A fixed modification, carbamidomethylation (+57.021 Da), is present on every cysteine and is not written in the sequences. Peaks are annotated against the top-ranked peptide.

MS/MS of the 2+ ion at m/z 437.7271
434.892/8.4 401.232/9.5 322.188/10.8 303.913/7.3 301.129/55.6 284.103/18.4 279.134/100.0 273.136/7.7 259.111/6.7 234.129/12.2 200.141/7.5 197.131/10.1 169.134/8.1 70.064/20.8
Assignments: 279.134: y2+, 301.129: b2+, 273.136: a2+, 70.064: Imm-P
Proposed peptides: {"YHPVVPY": "45%"}

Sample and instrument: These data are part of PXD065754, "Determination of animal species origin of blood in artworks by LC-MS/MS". Sample conditions: extract: tryptic peptide digest. Peptides were generated by digestion with trypsin. Spectrometer: timsTOF HT.